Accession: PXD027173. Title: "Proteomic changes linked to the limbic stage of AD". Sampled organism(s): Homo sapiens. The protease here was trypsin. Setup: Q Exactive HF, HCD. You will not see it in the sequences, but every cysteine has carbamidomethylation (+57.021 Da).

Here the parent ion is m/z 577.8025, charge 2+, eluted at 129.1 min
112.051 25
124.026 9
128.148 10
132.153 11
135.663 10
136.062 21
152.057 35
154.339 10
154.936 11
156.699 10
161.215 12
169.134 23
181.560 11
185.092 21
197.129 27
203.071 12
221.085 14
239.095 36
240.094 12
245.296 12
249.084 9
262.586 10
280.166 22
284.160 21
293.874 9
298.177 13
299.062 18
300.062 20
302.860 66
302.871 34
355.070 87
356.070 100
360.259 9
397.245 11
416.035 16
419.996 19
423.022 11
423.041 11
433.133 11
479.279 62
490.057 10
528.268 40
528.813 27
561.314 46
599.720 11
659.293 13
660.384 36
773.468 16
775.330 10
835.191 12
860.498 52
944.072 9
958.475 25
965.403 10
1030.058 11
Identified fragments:
m/z 659.29: y5
m/z 958.48: y8 +SLV
m/z 528.27: y9^2+ +P
m/z 197.13: b2 +VP
m/z 284.16: b3 +S
m/z 397.25: b4 +L
m/z 561.31: y5-H3PO4
m/z 660.38: y6-H3PO4
m/z 773.47: y7-H3PO4
m/z 860.50: y8-H3PO4
m/z 479.28: y9-H3PO4^2+
m/z 169.13: a2
m/z 528.81: parent-H3PO4^2+
m/z 280.17: int PSL-H2O
m/z 298.18: int PSL
Candidate sequences: {"VPSLVGS[Phospho]FIR": "99%"}
Modifications: phosphorylation on S7
Molecular formula: C50H84N13O16P
Calculated mass: 1153.5897 Da
Share of listed intensity explained: 36%
Taxon: Homo sapiens
Observed mass: 1153.590 Da